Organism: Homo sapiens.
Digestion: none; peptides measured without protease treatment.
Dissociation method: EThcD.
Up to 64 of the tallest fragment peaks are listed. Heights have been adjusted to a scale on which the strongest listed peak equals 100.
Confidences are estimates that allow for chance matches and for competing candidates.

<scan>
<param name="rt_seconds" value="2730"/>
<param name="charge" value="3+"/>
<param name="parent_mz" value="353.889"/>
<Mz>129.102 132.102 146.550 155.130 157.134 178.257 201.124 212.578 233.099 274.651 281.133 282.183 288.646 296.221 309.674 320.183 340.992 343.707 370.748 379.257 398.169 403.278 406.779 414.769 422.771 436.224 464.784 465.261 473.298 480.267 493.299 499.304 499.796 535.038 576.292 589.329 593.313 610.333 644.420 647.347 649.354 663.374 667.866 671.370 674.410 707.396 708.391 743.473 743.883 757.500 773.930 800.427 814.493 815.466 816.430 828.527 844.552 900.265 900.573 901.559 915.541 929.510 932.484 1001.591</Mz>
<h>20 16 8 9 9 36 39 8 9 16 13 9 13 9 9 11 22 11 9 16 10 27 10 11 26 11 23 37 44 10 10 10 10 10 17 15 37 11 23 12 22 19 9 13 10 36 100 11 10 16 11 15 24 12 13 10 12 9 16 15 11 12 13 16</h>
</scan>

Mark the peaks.
y1 +I = 132.102, y3 +ST = 320.183, y6 +QII = 674.410, z7 = 814.493, z8 +T = 915.541, b6++ = 370.748, b8++ +ST = 464.784, c3 +KTR = 403.278, c5 +QI = 644.420, c6 +I = 757.500, c6++ = 379.257, c7++ +S = 422.771, c8++ +T = 473.298

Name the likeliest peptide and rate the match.
KTRQIISTI
Probability correct: 99%
Next best: none in contention

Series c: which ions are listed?
c3, c5, c6, c7 and c8.

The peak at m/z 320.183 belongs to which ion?
The ion y3 gives the peak at m/z 320.183; it corresponds to the last 3 residues (STI), charge 1+.

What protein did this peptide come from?
Squalene synthase (FDFT1, P37268), residues 358 to 366.